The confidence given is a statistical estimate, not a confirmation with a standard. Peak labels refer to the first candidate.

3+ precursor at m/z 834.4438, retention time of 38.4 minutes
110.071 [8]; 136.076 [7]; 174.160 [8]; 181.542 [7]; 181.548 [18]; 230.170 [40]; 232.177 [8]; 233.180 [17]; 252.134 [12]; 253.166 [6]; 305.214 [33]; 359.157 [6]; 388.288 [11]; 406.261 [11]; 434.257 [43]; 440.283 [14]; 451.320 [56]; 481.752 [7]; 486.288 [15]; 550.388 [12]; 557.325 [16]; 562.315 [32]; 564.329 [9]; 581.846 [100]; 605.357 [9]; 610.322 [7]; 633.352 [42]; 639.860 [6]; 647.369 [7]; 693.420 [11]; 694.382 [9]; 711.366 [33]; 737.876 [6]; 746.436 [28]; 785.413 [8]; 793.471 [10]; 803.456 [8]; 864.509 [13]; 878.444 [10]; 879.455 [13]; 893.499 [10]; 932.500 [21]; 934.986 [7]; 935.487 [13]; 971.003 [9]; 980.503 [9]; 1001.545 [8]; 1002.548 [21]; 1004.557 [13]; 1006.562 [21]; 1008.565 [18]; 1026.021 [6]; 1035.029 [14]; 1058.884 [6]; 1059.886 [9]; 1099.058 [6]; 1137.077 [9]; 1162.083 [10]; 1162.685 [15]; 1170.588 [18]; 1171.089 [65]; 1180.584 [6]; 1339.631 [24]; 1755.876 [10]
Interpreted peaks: 581.85 [y7^2], 451.32 [y1], 434.26 [b1], 633.35 [b3], 305.21 [tag ion], 562.32 [b2], 746.44 [b4], 1339.63 [b9], 932.50 [b6], 1162.69 [y7], 935.49 [y13^2 iso1], 406.26 [a1], 693.42 [y3], 1755.88 [y12], 893.50 [y5], 878.44 [y12^2], 605.36 [a3], 803.46 [b5], 785.41 [y10^2], 934.99 [y13^2], 136.08 [imm. Y]
Putative peptide: (+304.21)-EQAIGEYEDLRAENQK(+304.21), confident
Theoretical neutral mass: 2500.3055 Da | Bonds covered: 10 of 15 | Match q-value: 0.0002 | Protein's organism: Mus musculus

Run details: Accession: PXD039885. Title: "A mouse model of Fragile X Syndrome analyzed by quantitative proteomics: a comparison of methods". The sample was sourced from Mus musculus. Recorded for this sample: material: cerebellum; tmt mix: wild type and Fmr1 knockout. The peptides result from digestion with trypsin. Spectra from Orbitrap Eclipse, fragmentation method HCD.